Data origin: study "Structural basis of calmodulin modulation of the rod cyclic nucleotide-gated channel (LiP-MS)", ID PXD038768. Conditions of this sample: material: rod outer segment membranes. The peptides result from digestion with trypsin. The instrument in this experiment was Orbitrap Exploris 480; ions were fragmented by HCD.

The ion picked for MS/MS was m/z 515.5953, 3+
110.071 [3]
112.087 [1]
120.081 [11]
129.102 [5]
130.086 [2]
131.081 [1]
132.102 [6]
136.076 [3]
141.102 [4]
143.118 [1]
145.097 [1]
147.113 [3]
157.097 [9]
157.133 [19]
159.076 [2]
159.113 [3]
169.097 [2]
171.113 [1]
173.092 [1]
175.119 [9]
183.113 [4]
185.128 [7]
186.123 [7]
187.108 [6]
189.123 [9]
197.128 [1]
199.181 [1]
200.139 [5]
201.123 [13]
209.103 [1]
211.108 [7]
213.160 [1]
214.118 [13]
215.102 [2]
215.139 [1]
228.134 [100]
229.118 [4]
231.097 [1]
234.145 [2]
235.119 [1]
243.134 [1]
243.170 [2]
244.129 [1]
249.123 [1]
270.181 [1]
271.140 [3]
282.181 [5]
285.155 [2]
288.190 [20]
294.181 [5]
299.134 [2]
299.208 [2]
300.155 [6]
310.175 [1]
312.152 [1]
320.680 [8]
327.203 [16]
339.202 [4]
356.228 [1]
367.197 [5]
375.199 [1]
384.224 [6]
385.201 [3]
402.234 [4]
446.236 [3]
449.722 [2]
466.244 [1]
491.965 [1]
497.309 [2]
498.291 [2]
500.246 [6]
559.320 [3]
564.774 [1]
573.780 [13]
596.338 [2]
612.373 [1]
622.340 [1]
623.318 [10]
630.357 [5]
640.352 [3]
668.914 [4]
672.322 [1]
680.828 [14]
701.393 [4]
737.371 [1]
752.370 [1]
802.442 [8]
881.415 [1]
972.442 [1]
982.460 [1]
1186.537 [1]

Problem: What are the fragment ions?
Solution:
112.09 immonium R-NH3
120.08 immonium F
157.13 a2
175.12 y1
185.13 b2
300.16 b3
320.68 y5++
385.20 y6++
449.72 y7++
466.24 int(PPRD)
500.25 y8++
564.77 y9-H2O++
573.78 y9++
622.34 y5-H2O
623.32 y10++
640.35 y5
672.32 y11-NH3++
680.83 y11++
737.37 y12++
752.37 y6-NH3
881.42 y7-NH3
982.46 y8-NH3

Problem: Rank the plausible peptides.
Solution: ALDVFTEEPPRDR (very high, 99%)

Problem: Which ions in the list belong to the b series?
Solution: b2 and b3.

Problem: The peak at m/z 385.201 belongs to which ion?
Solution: Ion y6++ is the peak at m/z 385.201: the last 6 residues (EPPRDR), charge 2+.

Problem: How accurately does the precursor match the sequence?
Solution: Calculation gives m/z 515.5950, hence an error of +0.6 ppm.